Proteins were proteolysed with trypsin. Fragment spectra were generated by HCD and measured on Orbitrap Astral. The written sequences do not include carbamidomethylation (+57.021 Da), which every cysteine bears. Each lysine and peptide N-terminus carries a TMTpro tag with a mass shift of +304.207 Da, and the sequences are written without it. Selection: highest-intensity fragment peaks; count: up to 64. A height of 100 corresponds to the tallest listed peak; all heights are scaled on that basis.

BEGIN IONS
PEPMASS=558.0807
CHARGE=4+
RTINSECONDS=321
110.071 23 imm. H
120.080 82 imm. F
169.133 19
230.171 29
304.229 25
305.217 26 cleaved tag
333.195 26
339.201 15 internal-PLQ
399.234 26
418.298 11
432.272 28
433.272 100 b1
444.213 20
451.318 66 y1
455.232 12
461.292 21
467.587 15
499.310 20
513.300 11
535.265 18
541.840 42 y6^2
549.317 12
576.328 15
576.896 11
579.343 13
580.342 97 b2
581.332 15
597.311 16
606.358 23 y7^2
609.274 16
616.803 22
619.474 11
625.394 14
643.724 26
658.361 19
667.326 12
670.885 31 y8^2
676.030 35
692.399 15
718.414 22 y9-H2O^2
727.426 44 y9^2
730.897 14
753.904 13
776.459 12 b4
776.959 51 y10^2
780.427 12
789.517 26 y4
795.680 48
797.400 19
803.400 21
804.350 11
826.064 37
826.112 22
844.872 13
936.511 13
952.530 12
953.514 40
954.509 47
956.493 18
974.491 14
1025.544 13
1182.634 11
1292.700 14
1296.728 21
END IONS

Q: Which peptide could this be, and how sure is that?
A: QFPVLEEHRPLQK
Confidence: confident

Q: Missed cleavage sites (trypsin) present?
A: Zero.

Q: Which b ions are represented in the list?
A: b1, b2 and b4.